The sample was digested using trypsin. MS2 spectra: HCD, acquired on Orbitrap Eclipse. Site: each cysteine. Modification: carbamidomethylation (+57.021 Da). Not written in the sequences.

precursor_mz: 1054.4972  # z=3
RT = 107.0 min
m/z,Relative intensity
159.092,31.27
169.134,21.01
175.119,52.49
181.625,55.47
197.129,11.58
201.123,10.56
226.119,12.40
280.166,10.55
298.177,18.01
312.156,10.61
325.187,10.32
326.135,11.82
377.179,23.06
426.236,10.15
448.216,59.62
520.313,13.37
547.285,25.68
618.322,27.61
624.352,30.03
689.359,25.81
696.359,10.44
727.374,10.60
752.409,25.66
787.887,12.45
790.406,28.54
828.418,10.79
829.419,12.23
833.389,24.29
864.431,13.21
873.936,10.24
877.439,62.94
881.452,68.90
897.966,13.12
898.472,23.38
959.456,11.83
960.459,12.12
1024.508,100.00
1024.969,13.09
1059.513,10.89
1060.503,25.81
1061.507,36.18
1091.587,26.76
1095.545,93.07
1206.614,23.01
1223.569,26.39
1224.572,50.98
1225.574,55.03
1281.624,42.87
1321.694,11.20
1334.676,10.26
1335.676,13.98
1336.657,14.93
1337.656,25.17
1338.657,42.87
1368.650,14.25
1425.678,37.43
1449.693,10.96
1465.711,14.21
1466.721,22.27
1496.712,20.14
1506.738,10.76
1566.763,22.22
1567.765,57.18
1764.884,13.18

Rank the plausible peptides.
WPNLIQEPLDQGNCAGSWAFSTAAVASDR, confident, 99%

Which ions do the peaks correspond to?
159.09 -> imm. W | 175.12 -> y1 | 325.19 -> internal-PNL | 377.18 -> y3 | 448.22 -> y4 | 547.29 -> y5 | 618.32 -> y6 | 624.35 -> b5 | 689.36 -> y7 | 752.41 -> b6 | 790.41 -> y8 | 864.43 -> b7-NH3 | 877.44 -> y9 | 881.45 -> b7 | 1024.51 -> y10 | 1091.59 -> b9 | 1095.55 -> y11 | 1206.61 -> b10 | 1281.62 -> y12 | 1334.68 -> b11 | 1335.68 -> b11 iso1 | 1368.65 -> y13 | 1425.68 -> y14 | 1496.71 -> y15